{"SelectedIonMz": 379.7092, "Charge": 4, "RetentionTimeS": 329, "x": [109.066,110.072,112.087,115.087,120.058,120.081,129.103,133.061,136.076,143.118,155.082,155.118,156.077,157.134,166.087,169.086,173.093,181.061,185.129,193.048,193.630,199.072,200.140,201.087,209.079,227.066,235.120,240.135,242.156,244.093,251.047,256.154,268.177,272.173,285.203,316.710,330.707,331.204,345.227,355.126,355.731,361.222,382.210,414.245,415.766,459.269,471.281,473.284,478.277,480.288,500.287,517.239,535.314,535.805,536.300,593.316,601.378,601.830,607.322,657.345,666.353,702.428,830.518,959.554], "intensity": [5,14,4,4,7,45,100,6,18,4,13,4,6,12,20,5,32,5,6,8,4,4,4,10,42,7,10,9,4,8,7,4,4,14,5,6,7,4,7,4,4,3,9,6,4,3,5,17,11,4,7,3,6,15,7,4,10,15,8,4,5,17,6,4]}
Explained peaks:
  345.227 y3 +RVA
  473.284 y4 +Q
  601.378 y5 +K
  702.428 y6 +T
  830.518 y7 +K
  415.766 y7^2
  959.554 y8 +E
  480.288 y8^2
  601.830 y10^2 +DQ
  666.353 y11^2 +E
  185.129 b2 +LA
  471.281 y8-H2O^2
  535.314 y9-H2O^2
  535.805 y9-NH3^2
  593.316 y10-NH3^2
  657.345 y11-H2O^2
  157.134 a2
  112.087 Imm-R-NH3
Proposed sequence: LAEDQEKTKQRVA (confidence 99%)
Calculated mass: 1514.8053 Da
Intensity explained: 22%
Protein match: OmpA-like domain-containing protein (NITMOv2_2507, A0A0K2GD97)
Residues: 266-278
Species: Nitrospira moscoviensis
Precursor neutral mass: 1514.808 Da
Specificity: one end was not made by the enzyme
Order not shown by the fragments: L1-A2, D4-Q5, R11-A13

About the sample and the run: The material is from Nitrospira moscoviensis. Experimental condition: strain: M-1; genome: NZ_CP011801.1; material: cells; medium: NOB mineral salts medium with nitrite; setting: membrane bioreactor, steady state; extract: membrane protein fraction (DDM solubilised). Digested with chymotrypsin. Note that the instrument was Q Exactive.